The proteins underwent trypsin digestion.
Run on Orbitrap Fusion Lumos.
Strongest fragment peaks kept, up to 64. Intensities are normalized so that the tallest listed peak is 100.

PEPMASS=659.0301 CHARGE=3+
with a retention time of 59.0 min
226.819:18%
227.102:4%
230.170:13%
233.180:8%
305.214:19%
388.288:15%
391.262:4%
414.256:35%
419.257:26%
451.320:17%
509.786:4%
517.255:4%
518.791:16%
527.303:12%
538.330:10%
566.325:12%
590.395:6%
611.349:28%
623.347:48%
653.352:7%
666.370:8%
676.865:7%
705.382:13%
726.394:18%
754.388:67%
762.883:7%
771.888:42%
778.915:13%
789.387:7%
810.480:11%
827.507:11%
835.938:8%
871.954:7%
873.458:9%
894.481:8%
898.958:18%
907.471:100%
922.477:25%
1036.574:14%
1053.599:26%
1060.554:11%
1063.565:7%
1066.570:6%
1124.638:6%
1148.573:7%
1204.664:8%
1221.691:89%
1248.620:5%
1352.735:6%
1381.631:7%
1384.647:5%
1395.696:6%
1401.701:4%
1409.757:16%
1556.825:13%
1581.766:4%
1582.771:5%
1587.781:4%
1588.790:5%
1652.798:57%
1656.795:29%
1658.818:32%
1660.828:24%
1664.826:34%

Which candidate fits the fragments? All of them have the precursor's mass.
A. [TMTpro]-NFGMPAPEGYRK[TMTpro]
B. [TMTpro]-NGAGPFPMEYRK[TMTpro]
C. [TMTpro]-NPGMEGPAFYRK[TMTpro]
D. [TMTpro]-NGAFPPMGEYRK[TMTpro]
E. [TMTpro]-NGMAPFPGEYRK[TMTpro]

[TMTpro]-NFGMPAPEGYRK[TMTpro], listed as A. Series b and y, matched ions: 21 for A, 5 for B, 5 for C, 5 for D and 8 for E.

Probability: 99%
Identified fragments: 227.102 -> internal-PE | 305.214 -> cleaved tag | 391.262 -> a1+ | 414.256 -> y4++ | 419.257 -> b1+ | 451.320 -> y1+ | 518.791 -> y6-NH3++ | 527.303 -> y6++ | 538.330 -> a2+ | 566.325 -> b2+ | 590.395 -> y2-NH3+ | 611.349 -> y8++ | 623.347 -> b3+ | 653.352 -> precursor-NH3+++ | 676.865 -> y9++ | 705.382 -> y10++ | 726.394 -> a4+ | 754.388 -> b4+ | 762.883 -> b11++ | 778.915 -> y11++ | 810.480 -> y4-NH3+ | 827.507 -> y4+ | 894.481 -> a6+ | 922.477 -> b6+ | 1036.574 -> y6-NH3+ | 1053.599 -> y6+ | 1124.638 -> y7+ | 1148.573 -> b8+ | 1204.664 -> y8-NH3+ | 1221.691 -> y8+ | 1352.735 -> y9+ | 1409.757 -> y10+ | 1556.825 -> y11+